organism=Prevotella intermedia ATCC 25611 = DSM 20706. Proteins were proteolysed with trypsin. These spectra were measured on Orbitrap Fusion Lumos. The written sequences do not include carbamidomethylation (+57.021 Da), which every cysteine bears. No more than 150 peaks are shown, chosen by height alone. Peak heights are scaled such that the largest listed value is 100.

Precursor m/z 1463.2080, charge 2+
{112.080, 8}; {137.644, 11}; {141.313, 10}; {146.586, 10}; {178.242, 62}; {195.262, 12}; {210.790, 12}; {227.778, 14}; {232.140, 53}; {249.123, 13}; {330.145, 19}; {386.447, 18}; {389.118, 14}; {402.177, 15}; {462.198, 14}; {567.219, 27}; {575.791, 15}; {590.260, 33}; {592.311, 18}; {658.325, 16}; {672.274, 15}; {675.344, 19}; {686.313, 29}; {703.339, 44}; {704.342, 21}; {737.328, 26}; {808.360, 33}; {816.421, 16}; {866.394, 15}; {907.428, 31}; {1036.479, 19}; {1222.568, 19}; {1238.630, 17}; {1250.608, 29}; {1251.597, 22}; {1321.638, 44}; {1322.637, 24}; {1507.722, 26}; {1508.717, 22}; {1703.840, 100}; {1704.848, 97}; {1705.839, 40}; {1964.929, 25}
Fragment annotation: 232.140: y(2), 567.219: y(5), 737.328: y(7), 808.360: y(8), 907.428: y(9), 1036.479: y(10), 1250.608: y(12), 1321.638: y(13), 1507.722: y(14), 1703.840: y(16), 703.339: b(6), 816.421: b(7), 1222.568: b(11), 330.145: y(3)-NH3, 686.313: b(6)-NH3, 675.344: a(6), 462.198: int. PSYN, 590.260: int. PSYNQ, 704.342: b(6) isotope, 1322.637: y(13) isotope, 1508.717: y(14) isotope, 1704.848: y(16) isotope, 1705.839: y(16) 2nd isotope
Putative IDs:
* IPSYNQLFSGDPVWATLEVAGLGM(+31.99)DGR 0.40
* other 0.60